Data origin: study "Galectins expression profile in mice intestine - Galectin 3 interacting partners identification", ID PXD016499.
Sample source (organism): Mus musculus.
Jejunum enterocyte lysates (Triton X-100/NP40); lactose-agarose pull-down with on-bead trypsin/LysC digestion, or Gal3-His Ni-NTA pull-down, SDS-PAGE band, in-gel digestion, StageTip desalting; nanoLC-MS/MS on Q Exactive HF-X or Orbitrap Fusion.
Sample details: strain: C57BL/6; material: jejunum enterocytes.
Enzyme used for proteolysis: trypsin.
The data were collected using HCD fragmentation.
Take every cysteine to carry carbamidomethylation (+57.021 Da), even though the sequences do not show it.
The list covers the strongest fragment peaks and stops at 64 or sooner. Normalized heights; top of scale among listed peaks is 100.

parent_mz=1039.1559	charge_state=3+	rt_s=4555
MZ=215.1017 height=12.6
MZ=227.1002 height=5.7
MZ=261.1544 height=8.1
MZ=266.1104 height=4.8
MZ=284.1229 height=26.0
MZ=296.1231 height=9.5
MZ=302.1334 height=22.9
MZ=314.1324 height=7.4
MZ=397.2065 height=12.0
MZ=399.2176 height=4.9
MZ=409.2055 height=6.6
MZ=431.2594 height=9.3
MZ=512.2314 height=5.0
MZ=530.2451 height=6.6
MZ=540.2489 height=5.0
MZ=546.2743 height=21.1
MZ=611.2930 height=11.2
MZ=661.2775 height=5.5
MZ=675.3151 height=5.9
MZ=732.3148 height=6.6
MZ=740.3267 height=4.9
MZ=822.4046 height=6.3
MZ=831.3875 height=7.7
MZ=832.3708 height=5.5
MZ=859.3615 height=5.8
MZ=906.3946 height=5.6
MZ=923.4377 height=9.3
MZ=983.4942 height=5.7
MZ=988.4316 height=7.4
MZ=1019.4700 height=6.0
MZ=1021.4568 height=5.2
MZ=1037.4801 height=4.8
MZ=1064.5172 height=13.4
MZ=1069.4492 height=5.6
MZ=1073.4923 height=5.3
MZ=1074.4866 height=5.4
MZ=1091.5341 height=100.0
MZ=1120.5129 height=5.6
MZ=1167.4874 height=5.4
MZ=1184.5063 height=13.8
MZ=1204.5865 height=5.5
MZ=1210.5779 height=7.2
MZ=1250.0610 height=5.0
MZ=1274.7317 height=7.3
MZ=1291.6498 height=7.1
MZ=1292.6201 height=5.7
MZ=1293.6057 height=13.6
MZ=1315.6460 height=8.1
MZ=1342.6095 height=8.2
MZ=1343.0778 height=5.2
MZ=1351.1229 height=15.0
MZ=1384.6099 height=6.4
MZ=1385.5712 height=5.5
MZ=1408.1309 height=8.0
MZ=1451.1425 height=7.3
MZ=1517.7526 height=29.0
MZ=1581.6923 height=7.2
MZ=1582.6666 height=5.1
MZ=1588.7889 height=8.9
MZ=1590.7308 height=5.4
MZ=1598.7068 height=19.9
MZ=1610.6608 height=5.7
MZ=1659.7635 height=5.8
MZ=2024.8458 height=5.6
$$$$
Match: (ac)-TASIDSNQEPYAHAAPESIPATFEDAVNK (speculative)
Marked peaks: 215.1017 b2 | 227.1002 internal-EP | 261.1544 y2 | 284.1229 b3-H2O | 296.1231 internal-PES-H2O | 302.1334 b3 | 314.1324 internal-PES | 397.2065 b4-H2O | 431.2594 y4 | 512.2314 b5-H2O | 530.2451 b5 | 546.2743 y10++ | 611.2930 internal-PYAHAA | 661.2775 internal-PATFED | 822.4046 y7 | 923.4377 y8 | 988.4316 b9 | 1064.5172 y20++ | 1091.5341 y10 | 1120.5129 y21-NH3++ | 1291.6498 y12 | 1293.6057 y24++ | 1342.6095 y25-NH3++ | 1343.0778 b25++ | 1351.1229 y25++ | 1517.7526 y14 | 1581.6923 b15-NH3 | 1588.7889 y15 | 1598.7068 b15